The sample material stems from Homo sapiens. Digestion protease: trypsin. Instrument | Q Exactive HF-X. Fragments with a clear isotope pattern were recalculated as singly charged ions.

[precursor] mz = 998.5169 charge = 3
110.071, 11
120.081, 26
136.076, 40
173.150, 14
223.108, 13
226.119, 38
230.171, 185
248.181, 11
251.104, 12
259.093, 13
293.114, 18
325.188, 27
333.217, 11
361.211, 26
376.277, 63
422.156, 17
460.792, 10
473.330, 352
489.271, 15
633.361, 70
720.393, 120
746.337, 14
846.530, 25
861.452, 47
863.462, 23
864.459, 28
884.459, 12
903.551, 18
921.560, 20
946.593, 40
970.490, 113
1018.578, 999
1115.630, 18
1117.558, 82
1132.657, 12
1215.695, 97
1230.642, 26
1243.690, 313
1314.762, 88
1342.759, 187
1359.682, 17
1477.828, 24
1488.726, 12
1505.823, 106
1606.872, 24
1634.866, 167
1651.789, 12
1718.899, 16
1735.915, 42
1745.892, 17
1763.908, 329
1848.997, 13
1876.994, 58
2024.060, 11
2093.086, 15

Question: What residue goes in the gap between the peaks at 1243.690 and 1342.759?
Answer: The interval measures 99.069 and matches valine (V), residue mass 99.068.

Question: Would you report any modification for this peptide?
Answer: Yes. On the peptide: a TMT 6/10/11-plex tag on the N-terminus, a TMT 6/10/11-plex tag on K3, carbamidomethylation on C17 and a TMT 6/10/11-plex tag on K19.

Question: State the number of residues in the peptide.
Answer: 19 residues long.

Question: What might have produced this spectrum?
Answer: [TMT6plex]-MQK[TMT6plex]GDPQVYEELFSYSC[Carbamidomethyl]PK[TMT6plex], probability 0.99

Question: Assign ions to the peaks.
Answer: {"y(1)": 376.277, "y(2)": 473.330, "y(3)": 633.361, "y(4)": 720.393, "y(6)": 970.490, "y(7)": 1117.558, "y(8)": 1230.642, "y(9)": 1359.682, "y(10)": 1488.726, "y(11)": 1651.789, "b(1)": 361.211, "b(2)": 489.271, "b(3)": 846.530, "b(4)": 903.551, "b(5)": 1018.578, "b(6)": 1115.630, "b(7)": 1243.690, "b(8)": 1342.759, "b(9)": 1505.823, "b(10)": 1634.866, "b(11)": 1763.908, "b(12)": 1876.994, "b(13)": 2024.060, "b(11)-H2O": 1745.892, "b(14)-H2O": 2093.086, "a(1)": 333.217, "a(7)": 1215.695, "a(8)": 1314.762, "a(9)": 1477.828, "a(10)": 1606.872, "a(11)": 1735.915, "a(12)": 1848.997, "SY-CO internal": 223.108, "PQ internal": 226.119, "SY internal": 251.104, "EE internal": 259.093, "YE internal": 293.114, "PQV internal": 325.188, "YEE internal": 422.156, "PQVYEE internal": 746.337, "immonium F": 120.081, "immonium Y": 136.076, "cleaved tag": 230.171}

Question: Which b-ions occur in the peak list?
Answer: b1, b2, b3, b4, b5, b6, b7, b8, b9, b10, b11, b12 and b13.

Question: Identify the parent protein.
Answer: Eukaryotic translation initiation factor 3 subunit L (EIF3L, Q9Y262), residues 401 to 419.

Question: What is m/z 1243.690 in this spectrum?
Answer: The ion at m/z 1243.690 is b(7), corresponding to the first 7 residues (MQKGDPQ), charge 1+.